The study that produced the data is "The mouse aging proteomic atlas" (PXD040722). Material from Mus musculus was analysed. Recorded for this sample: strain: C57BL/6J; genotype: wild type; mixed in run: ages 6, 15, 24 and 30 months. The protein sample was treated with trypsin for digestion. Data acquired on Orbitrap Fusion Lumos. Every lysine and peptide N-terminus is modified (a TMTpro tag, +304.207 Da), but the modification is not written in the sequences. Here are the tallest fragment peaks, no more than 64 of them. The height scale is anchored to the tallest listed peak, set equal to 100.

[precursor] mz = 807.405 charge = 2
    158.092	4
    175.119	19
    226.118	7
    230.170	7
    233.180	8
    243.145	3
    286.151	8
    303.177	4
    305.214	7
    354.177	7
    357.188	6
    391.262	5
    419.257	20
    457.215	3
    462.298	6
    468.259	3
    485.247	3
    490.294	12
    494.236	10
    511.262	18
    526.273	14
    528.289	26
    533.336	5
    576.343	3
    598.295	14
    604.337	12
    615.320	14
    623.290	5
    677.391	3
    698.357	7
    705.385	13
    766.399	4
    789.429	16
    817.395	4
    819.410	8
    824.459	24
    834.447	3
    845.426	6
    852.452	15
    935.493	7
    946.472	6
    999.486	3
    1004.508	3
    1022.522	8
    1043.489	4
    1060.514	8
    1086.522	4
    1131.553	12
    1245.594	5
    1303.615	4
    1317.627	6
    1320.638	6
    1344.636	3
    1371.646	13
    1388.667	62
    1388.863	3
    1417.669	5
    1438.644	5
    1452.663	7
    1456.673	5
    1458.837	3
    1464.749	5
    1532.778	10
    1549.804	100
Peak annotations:
mz,ion
175.119,y(1) +R
303.177,y(2) +Q
528.289,y(4) +PQ
615.320,y(5) +S
419.257,b(1) +N
490.294,b(2) +A
604.337,b(3) +N
705.385,b(4) +T
852.452,b(5) +F
999.486,b(6) +M(ox)
1086.522,b(7) +S
158.092,y(1)-NH3
286.151,y(2)-NH3
511.262,y(4)-NH3
598.295,y(5)-NH3
698.357,y(6)-CH4SO
845.426,y(7)-CH4SO
946.472,y(8)-CH4SO
1060.514,y(9)-CH4SO
1131.553,y(10)-CH4SO
834.447,b(5)-H2O
935.493,b(6)-CH4SO
1022.522,b(7)-CH4SO
391.262,a(1)
462.298,a(2)
576.343,a(3)
677.391,a(4)
824.459,a(5)
354.177,int PQQ
305.214,tag ion
Suggested sequence: NANTFM(ox)SPQQR (prob. 99%)
Mods: oxidation on M6; Chemical formula: C61[13C]7H109N19[15N]2O22S; Share of listed intensity explained: 46%; Cleavages seen: 9 of 10; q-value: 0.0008; Protein's organism: Mus musculus; Order not fixed by the main ion series: P8-Q9